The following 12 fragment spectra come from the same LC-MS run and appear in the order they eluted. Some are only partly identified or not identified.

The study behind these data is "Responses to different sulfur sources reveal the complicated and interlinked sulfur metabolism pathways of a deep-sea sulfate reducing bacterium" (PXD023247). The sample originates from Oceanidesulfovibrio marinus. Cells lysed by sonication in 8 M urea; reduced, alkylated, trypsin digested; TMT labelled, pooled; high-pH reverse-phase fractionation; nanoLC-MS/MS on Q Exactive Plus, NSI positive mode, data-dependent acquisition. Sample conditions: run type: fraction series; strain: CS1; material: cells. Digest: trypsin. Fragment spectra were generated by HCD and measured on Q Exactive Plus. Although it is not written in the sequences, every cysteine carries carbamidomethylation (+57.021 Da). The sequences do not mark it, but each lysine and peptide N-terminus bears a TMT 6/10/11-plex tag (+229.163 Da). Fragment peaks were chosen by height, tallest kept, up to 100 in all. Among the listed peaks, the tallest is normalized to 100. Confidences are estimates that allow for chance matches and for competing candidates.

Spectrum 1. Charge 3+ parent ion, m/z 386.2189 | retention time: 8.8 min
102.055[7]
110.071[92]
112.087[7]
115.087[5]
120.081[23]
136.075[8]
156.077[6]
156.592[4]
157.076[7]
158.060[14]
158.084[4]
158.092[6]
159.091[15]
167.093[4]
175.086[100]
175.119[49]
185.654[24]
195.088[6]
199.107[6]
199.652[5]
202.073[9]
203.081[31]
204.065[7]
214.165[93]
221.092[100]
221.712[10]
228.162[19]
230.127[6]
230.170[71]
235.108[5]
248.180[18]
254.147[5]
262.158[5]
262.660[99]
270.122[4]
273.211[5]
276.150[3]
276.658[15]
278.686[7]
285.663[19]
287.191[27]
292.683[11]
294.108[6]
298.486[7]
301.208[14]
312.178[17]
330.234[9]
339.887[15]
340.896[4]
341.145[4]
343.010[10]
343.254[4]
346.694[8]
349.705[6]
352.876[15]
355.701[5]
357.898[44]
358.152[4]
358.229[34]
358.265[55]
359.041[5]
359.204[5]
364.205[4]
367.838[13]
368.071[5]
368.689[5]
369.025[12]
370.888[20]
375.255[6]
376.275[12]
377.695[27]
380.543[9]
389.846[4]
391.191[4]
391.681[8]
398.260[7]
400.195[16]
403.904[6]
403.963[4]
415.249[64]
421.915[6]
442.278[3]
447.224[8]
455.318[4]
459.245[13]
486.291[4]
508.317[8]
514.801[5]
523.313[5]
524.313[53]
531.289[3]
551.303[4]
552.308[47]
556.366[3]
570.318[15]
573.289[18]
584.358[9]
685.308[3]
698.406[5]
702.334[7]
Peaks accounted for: none made
First choice: unidentified

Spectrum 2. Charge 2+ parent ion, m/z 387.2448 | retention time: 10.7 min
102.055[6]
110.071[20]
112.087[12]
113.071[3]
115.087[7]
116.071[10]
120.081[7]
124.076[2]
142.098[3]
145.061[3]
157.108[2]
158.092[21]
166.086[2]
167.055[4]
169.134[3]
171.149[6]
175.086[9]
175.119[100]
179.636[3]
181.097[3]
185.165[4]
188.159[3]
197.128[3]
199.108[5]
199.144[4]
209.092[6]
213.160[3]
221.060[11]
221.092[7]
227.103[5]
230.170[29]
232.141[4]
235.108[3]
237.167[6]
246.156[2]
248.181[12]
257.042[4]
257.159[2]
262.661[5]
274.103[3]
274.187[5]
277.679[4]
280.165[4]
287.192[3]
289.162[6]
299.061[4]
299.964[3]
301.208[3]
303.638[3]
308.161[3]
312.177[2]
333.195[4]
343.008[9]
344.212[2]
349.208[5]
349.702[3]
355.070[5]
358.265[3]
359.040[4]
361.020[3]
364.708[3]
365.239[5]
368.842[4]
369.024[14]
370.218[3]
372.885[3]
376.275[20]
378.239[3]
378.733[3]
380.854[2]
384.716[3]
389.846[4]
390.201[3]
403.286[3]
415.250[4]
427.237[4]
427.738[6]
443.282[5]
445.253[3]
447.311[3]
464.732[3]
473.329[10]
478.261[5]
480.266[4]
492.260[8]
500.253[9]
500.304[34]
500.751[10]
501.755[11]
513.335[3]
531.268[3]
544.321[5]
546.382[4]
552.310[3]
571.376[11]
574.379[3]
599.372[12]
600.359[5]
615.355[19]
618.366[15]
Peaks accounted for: none made
First choice: unknown

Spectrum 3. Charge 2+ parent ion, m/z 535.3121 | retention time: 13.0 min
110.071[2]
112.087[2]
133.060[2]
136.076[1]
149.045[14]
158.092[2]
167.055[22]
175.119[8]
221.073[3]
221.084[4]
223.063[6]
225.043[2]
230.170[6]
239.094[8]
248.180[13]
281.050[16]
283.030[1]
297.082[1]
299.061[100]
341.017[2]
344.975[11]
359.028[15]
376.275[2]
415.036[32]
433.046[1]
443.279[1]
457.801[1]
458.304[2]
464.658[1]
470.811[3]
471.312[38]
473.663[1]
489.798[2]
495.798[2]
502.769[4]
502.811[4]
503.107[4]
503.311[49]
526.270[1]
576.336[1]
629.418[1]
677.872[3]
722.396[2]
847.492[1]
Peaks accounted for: none made
First choice: not identified

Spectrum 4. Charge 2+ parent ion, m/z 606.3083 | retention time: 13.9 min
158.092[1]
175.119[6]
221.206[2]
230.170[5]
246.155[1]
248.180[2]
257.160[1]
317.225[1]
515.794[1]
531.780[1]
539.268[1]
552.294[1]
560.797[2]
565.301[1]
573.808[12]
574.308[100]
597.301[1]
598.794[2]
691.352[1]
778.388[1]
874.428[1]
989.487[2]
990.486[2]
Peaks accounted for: 175.12 (y1), 691.35 (y6), 778.39 (b6), 158.09 (y1-NH3), 257.16 (y2-NH3), 874.43 (b7-CH4SO), 574.31 (parent-CH4SO++), 597.30 (parent-H2O++), 230.17 (tag ion)
First choice: GM[Oxidation]SLSGCVR
How sure: probable, 90%
Calculated mass: 1210.6001 Da; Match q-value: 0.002; Order not fixed by the main ion series: G1-S3, L4-G6, C7-V8

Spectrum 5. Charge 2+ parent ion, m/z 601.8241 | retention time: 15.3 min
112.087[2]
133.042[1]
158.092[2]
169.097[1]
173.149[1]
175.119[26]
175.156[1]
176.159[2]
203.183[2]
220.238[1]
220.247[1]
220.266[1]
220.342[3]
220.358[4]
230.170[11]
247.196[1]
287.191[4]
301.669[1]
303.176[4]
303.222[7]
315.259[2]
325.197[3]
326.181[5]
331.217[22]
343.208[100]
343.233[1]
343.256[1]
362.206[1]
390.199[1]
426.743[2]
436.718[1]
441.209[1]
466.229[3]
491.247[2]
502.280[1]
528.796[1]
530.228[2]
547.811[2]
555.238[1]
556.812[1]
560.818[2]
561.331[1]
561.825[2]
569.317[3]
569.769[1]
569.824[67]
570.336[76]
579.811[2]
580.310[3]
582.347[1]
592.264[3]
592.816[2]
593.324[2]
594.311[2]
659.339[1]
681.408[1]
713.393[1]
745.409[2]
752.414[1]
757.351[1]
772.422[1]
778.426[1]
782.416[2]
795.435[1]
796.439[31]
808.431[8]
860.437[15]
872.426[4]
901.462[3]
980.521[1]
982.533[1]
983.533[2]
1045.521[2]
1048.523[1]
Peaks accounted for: 175.12 (y1), 343.21 (y3), 872.43 (y8), 436.72 (y8++), 331.22 (b1), 745.41 (b5), 860.44 (b6), 158.09 (y1-NH3), 325.20 (y3-H2O), 326.18 (y3-NH3), 441.21 (y4-NH3), 808.43 (y8-CH4SO), 582.35 (b4-CH4SO), 681.41 (b5-CH4SO), 796.44 (b6-CH4SO), 303.22 (a1), 569.82 (parent-CH4SO++), 592.82 (parent-H2O++), 530.23 (internal PM[Oxidation]AVD), 112.09 (imm. R-NH3), 230.17 (tag ion)
First choice: TPM[Oxidation]AVDPAR
How sure: outside chance, 30%

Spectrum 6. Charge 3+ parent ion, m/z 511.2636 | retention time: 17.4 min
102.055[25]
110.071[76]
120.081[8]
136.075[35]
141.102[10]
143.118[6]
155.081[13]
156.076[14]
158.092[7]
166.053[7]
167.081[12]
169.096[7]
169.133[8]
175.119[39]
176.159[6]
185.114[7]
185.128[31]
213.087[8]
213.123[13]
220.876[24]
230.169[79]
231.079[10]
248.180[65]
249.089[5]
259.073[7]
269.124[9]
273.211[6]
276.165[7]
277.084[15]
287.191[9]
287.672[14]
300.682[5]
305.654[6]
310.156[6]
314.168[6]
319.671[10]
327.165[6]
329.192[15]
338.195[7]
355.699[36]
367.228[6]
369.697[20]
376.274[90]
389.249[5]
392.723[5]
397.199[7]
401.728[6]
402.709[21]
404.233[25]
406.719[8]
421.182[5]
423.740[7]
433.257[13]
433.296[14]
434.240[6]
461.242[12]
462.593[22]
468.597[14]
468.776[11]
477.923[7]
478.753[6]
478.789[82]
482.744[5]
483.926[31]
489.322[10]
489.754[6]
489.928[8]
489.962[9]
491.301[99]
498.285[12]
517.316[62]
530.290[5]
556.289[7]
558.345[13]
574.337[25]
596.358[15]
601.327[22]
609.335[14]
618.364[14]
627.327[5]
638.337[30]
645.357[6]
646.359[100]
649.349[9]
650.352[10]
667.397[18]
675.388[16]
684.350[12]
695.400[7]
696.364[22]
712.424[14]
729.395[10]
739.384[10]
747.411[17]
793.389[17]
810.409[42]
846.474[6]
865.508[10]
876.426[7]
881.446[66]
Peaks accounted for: 376.27 (y1), 491.30 (y2), 638.34 (y3), 319.67 (y3++), 739.38 (y4), 404.23 (b2), 517.32 (b3), 646.36 (b4), 793.39 (b5), 574.34 (y3-CH4SO), 287.67 (y3-CH4SO++), 675.39 (y4-CH4SO), 729.40 (b5-CH4SO), 876.43 (b6-H2O), 489.32 (a3), 618.36 (a4), 489.93 (parent-CH4SO+++), 102.06 (imm. E), 230.17 (tag ion)
First choice: SSLEM[Oxidation]TM[Oxidation]DK
How sure: secure, 99%
Calculated mass: 1530.7675 Da; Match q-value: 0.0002; Order not fixed by the main ion series: S1-S2

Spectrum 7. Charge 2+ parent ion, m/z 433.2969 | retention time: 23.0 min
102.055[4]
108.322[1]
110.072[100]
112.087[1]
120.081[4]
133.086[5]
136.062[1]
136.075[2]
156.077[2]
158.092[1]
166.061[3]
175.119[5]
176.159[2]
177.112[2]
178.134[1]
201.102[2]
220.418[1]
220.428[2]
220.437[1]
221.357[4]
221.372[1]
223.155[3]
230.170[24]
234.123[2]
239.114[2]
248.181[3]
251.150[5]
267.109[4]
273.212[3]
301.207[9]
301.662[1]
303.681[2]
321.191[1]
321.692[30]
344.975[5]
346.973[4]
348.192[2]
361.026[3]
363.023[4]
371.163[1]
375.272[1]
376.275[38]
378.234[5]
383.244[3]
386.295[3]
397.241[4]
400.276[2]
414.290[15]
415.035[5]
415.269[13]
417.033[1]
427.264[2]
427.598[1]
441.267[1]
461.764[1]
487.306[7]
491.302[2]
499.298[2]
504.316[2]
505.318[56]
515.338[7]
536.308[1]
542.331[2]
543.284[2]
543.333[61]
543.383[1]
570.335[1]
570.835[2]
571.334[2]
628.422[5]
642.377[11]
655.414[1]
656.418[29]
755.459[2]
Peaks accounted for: none made
First choice: no confident match

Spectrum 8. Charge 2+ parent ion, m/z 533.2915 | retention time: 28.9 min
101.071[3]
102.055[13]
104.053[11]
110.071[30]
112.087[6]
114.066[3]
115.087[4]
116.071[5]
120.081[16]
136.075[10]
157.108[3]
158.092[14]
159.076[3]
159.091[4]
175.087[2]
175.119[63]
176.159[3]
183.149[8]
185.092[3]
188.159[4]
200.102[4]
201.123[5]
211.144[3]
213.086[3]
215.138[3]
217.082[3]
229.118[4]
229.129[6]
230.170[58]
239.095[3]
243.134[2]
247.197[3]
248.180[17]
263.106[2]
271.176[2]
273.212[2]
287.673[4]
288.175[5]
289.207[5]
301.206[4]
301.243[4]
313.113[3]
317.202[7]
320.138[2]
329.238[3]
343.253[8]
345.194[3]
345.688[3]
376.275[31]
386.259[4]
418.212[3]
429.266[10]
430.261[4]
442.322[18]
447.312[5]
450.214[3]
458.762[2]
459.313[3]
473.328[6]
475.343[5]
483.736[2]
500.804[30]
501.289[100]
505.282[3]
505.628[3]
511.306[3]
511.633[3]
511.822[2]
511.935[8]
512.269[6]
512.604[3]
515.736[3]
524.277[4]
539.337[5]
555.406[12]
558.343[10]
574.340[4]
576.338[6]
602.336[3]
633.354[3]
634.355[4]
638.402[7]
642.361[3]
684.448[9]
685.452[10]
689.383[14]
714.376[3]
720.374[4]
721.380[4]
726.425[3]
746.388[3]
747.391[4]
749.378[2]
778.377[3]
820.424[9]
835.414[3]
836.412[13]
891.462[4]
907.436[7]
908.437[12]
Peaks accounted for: 175.12 (y1), 749.38 (y7), 317.20 (b1), 558.34 (b4), 689.38 (b5), 820.42 (b6), 891.46 (b7), 157.11 (y1-H2O), 158.09 (y1-NH3), 229.13 (y2-NH3), 289.21 (a1), 473.33 (a3), 104.05 (imm. M), 112.09 (imm. R-NH3), 230.17 (tag ion)
First choice: SLAGMMAR
How sure: uncertain, 50%

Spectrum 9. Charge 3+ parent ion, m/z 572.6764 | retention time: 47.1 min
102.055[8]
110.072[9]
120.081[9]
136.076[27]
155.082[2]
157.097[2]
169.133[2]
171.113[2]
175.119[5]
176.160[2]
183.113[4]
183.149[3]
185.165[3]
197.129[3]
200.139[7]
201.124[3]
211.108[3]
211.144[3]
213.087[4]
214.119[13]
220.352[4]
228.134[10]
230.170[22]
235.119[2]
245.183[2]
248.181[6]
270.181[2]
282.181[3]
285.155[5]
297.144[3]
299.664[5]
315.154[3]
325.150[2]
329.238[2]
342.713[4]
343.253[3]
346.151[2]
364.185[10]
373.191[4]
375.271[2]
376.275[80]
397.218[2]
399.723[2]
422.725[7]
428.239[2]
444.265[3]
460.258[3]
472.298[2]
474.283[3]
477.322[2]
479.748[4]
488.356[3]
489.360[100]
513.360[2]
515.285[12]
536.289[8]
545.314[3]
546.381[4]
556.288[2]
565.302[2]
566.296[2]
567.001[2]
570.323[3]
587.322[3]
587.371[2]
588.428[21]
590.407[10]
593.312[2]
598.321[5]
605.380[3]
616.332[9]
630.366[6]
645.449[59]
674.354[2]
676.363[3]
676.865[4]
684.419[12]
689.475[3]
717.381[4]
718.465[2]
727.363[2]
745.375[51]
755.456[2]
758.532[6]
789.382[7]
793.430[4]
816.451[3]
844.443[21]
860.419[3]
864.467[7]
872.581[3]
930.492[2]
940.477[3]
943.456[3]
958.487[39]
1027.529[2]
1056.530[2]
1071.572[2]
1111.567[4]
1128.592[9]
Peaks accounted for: 376.28 (y1), 489.36 (y2), 245.18 (y2++), 588.43 (y3), 645.45 (y4), 758.53 (y5), 872.58 (y6), 515.29 (b3), 616.33 (b4), 745.38 (b5), 844.44 (b6), 958.49 (b7), 1071.57 (b8), 1128.59 (b9), 598.32 (b4-H2O), 727.36 (b5-H2O), 940.48 (b7-H2O), 1111.57 (b9-NH3), 717.38 (a5), 816.45 (a6), 930.49 (a7), 567.00 (parent-NH3+++), 157.10 (internal GV), 171.11 (internal LG), 200.14 (internal NL-CO), 214.12 (internal VN), 228.13 (internal NL), 270.18 (internal LGV), 285.16 (internal NLG), 102.06 (imm. E), 230.17 (tag ion)
First choice: PGMTEVNLGVLK
How sure: probable, 90%
Calculated mass: 1715.0057 Da; Order not fixed by the main ion series: P1-M3

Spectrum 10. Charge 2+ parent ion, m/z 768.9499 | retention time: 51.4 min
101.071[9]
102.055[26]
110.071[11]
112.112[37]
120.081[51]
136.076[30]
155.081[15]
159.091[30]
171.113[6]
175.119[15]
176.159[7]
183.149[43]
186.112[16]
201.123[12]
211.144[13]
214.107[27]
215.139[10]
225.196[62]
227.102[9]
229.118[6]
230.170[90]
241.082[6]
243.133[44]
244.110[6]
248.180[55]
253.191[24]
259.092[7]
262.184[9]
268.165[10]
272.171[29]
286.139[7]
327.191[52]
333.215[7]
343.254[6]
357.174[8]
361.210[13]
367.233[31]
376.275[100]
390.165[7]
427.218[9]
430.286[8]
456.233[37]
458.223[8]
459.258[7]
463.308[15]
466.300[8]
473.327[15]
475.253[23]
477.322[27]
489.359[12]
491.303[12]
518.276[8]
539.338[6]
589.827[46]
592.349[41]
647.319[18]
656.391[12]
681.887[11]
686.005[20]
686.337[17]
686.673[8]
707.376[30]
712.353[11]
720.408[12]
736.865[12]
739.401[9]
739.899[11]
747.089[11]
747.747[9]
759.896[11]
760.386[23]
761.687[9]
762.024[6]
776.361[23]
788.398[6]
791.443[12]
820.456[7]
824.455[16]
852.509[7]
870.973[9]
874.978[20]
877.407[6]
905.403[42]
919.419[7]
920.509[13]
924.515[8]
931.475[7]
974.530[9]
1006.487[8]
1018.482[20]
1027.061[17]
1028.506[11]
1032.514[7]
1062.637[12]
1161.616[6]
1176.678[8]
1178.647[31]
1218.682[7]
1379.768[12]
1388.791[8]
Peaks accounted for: 376.28 (y1), 489.36 (y2), 852.51 (y5), 1062.64 (y7), 1176.68 (y8), 361.21 (b1), 475.25 (b2), 1161.62 (b8), 458.22 (b2-NH3), 333.22 (a1), 102.06 (imm. E), 120.08 (imm. F), 230.17 (tag ion)
First choice: MNPISEFIK
How sure: probable, 90%
Calculated mass: 1535.8787 Da; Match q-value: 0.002; Protein match: NADH-quinone oxidoreductase subunit NuoB (nuoB, A0A6M4X5I3); Protein positions: 1-9; Order not fixed by the main ion series: P3-I4, S5-F7

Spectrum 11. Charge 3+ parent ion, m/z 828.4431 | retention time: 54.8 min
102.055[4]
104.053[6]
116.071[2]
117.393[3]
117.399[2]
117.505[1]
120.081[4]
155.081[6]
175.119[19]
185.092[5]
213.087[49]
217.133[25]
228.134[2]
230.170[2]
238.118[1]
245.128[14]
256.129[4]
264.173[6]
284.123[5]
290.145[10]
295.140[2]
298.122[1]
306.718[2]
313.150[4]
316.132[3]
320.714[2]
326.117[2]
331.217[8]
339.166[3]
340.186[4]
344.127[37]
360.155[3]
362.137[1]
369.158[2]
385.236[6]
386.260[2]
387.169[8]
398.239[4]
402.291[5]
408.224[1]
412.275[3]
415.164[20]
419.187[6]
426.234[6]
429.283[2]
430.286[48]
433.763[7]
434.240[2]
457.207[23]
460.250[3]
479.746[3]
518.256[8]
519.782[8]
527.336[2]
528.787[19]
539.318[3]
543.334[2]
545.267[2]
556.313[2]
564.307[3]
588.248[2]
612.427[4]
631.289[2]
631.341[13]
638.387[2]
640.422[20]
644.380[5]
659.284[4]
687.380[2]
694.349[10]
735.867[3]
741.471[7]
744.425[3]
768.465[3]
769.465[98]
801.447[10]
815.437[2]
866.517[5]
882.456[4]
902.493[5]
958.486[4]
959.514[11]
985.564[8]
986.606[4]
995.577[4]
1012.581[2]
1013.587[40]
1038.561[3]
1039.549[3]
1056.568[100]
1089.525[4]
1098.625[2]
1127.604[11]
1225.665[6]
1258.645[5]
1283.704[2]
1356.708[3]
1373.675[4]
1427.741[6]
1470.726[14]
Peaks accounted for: 175.12 (y1), 290.15 (y2), 419.19 (y3), 518.26 (y4), 631.34 (y5), 744.43 (y6), 801.45 (y7), 902.49 (y8), 959.51 (y9), 1056.57 (y10), 528.79 (y10++), 1127.60 (y11), 564.31 (y11++), 1258.65 (y12), 1373.68 (y13), 1470.73 (y14), 735.87 (y14++), 331.22 (b1), 430.29 (b2), 527.34 (b3), 640.42 (b4), 769.47 (b5), 866.52 (b6), 1013.59 (b7), 1225.67 (b9), 1356.71 (b10), 1427.74 (b11), 1038.56 (y10-H2O), 1039.55 (y10-NH3), 519.78 (y10-H2O++), 412.28 (b2-H2O), 995.58 (b7-H2O), 402.29 (a2), 612.43 (a4), 741.47 (a5), 155.08 (internal PG), 185.09 (internal PD-CO), 213.09 (internal PD), 217.13 (internal PF-CO), 238.12 (internal PGT-H2O), 245.13 (internal PF), 256.13 (internal PGT), 313.15 (internal PGTG), 340.19 (internal PIE), 344.13 (internal PDM), 360.16 (internal FPD), 415.16 (internal PDMA), 426.23 (internal PGTGI), 457.21 (internal PFPD), 539.32 (internal PGTGII), 588.25 (internal PFPDM), 659.28 (internal PFPDMA), 102.06 (imm. E), 104.05 (imm. M), 120.08 (imm. F), 230.17 (tag ion)
First choice: TVPIEPFPDMAPGTGIIVEDR
How sure: secure, 99%
Calculated mass: 2482.2981 Da; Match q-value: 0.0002; Protein match: Uncharacterized protein (DQK91_06460, A0A6P1ZJQ5); Protein positions: 58-78; Order not fixed by the main ion series: none
Apparently also in the isolation window: IAETPCGMLNAIGLQNIGVER (3+, m/z 829.11): 460.25 (y4), 543.33 (b3), 644.38 (b4), 687.38 (y6), 815.44 (y7), 958.49 (b7), 1089.53 (b8), 1098.63 (y10), 1283.70 (y12)

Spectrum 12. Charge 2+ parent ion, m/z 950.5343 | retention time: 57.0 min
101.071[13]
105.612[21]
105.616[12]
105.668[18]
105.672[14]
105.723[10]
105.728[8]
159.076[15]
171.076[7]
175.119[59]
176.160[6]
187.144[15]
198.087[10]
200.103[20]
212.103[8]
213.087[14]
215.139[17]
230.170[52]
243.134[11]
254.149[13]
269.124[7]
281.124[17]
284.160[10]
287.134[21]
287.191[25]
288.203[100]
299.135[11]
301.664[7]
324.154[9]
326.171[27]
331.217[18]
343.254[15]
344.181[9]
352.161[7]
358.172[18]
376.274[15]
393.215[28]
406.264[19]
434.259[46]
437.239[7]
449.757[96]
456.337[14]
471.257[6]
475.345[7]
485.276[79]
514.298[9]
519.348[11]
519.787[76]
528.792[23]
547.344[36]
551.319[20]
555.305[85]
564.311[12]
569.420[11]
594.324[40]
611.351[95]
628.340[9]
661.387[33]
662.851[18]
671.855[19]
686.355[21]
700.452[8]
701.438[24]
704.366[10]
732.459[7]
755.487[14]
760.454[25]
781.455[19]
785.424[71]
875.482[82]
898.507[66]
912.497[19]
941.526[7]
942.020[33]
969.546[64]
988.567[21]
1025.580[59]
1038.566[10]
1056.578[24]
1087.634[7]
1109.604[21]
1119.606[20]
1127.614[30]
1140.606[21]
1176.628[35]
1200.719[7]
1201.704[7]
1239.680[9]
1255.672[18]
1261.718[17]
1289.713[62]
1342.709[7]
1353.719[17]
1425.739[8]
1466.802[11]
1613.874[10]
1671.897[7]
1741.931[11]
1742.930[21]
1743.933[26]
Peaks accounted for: 175.12 (y1), 288.20 (y2), 514.30 (y4), 611.35 (y5), 781.46 (y7), 912.50 (y8), 1025.58 (y9), 1140.61 (y10), 1239.68 (y11), 1353.72 (y12), 1466.80 (y13), 1613.87 (y14), 287.19 (b1), 434.26 (b2), 547.34 (b3), 661.39 (b4), 760.45 (b5), 875.48 (b6), 988.57 (b7), 1119.61 (b8), 1176.63 (b9), 1289.71 (b10), 594.32 (y5-NH3), 406.26 (a2), 519.35 (a3), 732.46 (a5), 1261.72 (a10), 941.53 (parent-H2O++), 942.02 (parent-NH3++), 324.15 (internal PPE), 437.24 (internal LPPE), 230.17 (tag ion)
First choice: GFLNVDIMGLPPELR
How sure: secure, 99%
Calculated mass: 1899.0491 Da; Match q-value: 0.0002; Protein match: SufD family Fe-S cluster assembly protein (DQK91_11755, A0A6P1ZIQ2); Protein positions: 359-373; Order not fixed by the main ion series: P12-E13